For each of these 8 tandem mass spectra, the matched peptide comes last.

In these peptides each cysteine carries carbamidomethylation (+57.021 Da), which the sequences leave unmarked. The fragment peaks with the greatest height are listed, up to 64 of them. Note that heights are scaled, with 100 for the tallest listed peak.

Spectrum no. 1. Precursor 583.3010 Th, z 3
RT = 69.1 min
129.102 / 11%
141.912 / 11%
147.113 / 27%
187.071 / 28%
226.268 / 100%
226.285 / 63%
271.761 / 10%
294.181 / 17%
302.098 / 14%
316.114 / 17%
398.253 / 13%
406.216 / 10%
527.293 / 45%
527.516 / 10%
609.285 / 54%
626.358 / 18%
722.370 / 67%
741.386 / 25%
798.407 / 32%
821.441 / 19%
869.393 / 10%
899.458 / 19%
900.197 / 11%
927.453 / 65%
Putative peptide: RVAAEVDGEVLGEEFK [very high, 99%]
Peak assignments: y(1)-18 129.102 | y(1) 147.113 | int GE 187.071 | y(2) 294.181 | int DGE 302.098 | int GEE 316.114 | b(4) 398.253 | b(5) 527.293 | y(5) 609.285 | b(6) 626.358 | y(6) 722.370 | b(7) 741.386 | b(8) 798.407 | y(7) 821.441 | a(9) 899.458 | b(9) 927.453

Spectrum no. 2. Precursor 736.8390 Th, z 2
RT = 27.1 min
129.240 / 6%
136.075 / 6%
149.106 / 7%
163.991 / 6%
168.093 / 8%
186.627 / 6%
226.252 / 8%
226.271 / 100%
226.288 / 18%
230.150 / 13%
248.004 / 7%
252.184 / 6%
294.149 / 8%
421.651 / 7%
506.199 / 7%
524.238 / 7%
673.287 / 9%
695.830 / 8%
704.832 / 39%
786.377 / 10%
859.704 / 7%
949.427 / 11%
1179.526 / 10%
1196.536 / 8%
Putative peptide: TREGNDLYTEM[+15.9949]K [high, 90%]
Peak assignments: Y immonium 136.075 | y(2)-64 230.150 | y(2) 294.149 | y(4) 524.238 | b(6) 673.287 | b(7) 786.377 | b(8) 949.427 | b(10) 1179.526

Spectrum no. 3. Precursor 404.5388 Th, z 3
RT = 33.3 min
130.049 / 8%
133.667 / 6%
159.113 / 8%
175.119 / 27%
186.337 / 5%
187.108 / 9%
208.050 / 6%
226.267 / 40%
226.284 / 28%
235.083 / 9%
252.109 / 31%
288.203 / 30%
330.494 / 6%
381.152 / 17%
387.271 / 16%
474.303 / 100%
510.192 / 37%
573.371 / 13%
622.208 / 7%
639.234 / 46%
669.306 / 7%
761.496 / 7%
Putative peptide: NHEEEVSVLR [very high, 99%]
Peak assignments: int VS-28 159.113 | y(1) 175.119 | int VS 187.108 | b(2)-17 235.083 | b(2) 252.109 | y(2) 288.203 | b(3) 381.152 | y(3) 387.271 | y(4) 474.303 | b(4) 510.192 | y(5) 573.371 | b(5)-17 622.208 | b(5) 639.234

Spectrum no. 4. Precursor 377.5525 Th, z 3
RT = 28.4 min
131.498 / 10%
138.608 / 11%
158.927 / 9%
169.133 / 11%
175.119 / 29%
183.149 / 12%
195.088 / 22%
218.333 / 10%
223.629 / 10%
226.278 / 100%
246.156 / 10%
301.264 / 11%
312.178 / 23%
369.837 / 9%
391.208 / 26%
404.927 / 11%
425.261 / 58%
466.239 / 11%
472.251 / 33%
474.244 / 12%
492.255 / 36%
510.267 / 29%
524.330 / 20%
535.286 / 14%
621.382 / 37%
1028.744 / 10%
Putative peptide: HGITTPVIHR [very high, 99%]
Peak assignments: y(1) 175.119 | b(2) 195.088 | y(2) 312.178 | b(4)-18 391.208 | y(3) 425.261 | b(5)-18 492.255 | b(5) 510.267 | y(4) 524.330 | y(5) 621.382

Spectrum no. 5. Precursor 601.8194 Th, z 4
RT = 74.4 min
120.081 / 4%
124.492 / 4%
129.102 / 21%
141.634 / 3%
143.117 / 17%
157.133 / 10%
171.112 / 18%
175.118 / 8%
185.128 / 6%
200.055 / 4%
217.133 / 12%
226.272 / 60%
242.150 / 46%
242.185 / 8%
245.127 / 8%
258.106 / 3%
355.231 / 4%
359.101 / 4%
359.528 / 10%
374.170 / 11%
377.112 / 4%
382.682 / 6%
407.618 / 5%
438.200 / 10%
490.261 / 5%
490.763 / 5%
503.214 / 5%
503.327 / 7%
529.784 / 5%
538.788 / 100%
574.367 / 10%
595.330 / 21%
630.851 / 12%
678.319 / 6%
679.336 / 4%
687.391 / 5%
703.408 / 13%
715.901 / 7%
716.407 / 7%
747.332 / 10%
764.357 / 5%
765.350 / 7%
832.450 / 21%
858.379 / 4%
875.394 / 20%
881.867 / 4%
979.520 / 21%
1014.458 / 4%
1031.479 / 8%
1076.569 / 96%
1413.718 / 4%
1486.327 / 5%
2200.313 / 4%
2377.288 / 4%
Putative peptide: LKESCEQVGIALPFEEASLKR [very high, 98%]
Peak assignments: F immonium 120.081 | int GI-28 143.117 | int IA-28 157.133 | int GI 171.112 | y(1) 175.118 | int IA 185.128 | int PF-28 217.133 | int GIA 242.150 | b(2) 242.185 | int PF 245.127 | int EQ 258.106 | int GIAL 355.231 | int ESC-18 359.101 | y(9)^3 359.528 | b(6)^2 374.170 | int ESC 377.112 | b(7)^2 438.200 | y(8)^2 490.261 | y(8)^2 13C 490.763 | int PFEE 503.214 | y(4) 503.327 | y(9)-18^2 529.784 | y(9)^2 538.788 | y(5) 574.367 | y(10)^2 595.330 | y(11)^2 630.851 | y(12)^2 687.391 | y(6) 703.408 | y(13)^2 715.901 | y(13)^2 13C 716.407 | b(6) 747.332 | y(7) 832.450 | b(7) 875.394 | y(8) 979.520 | b(9)-17 1014.458 | b(9) 1031.479 | y(9) 1076.569

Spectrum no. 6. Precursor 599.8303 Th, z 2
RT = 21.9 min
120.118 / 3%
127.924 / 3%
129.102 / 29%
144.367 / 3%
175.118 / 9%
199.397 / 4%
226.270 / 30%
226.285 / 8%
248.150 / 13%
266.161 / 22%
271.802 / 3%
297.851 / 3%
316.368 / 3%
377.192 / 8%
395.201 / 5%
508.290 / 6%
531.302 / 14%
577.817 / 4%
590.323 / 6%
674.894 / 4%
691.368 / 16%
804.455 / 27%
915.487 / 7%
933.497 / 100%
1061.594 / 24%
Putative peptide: HKELTSNTLR [very high, 99%]
Peak assignments: y(1) 175.118 | b(2)-18 248.150 | b(2) 266.161 | b(3)-18 377.192 | b(3) 395.201 | b(4) 508.290 | y(9)^2 531.302 | y(5) 590.323 | y(6) 691.368 | y(7) 804.455 | y(8)-18 915.487 | y(8) 933.497 | y(9) 1061.594

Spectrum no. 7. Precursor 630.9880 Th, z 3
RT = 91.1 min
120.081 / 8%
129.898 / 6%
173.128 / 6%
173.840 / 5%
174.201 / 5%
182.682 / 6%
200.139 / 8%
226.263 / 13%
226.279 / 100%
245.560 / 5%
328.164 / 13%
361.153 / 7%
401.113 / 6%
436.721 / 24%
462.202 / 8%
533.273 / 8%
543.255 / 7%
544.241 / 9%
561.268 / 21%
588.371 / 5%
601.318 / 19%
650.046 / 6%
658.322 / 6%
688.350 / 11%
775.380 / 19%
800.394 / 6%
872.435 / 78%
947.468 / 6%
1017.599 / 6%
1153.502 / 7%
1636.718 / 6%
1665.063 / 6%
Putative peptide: SLM[+15.9949]NVPFTIPSSPDLEK [high, 90%]
Peak assignments: F immonium 120.081 | a(2) 173.128 | int M[+15.9949]NV 361.153 | y(8)^2 436.721 | b(4) 462.202 | a(5) 533.273 | b(5)-18 543.255 | b(5)-17 544.241 | b(5) 561.268 | y(5) 601.318 | b(6) 658.322 | y(6) 688.350 | y(7) 775.380 | y(8) 872.435

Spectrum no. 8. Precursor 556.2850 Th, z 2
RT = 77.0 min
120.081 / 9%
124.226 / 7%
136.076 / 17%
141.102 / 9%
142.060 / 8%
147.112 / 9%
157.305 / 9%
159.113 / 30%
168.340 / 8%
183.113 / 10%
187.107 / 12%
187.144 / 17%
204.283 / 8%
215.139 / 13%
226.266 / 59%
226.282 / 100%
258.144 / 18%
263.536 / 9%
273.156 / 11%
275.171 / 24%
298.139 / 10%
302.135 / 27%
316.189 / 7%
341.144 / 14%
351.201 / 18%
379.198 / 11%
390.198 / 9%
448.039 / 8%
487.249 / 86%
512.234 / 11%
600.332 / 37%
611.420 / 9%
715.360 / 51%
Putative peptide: [-17.0265]-QVSVDLPDQK [very high, 99%]
Peak assignments: y(1) 147.112 | int VS-28 159.113 | a(2) 183.113 | int VS 187.107 | y(2)-17 258.144 | y(2) 275.171 | b(3) 298.139 | int SVD 302.135 | int PDQ 341.144 | b(4)-18 379.198 | y(3) 390.198 | y(4) 487.249 | b(5) 512.234 | y(5) 600.332 | y(6) 715.360

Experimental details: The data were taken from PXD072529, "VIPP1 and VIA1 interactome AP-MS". Species listed for the study: Synechocystis sp. PCC 6803 and Chlamydomonas reinhardtii. Recorded for this sample: extract: co-immunoprecipitation eluate, in-gel trypsin digest. The proteins had been digested by trypsin. Tandem mass spectra were obtained by HCD.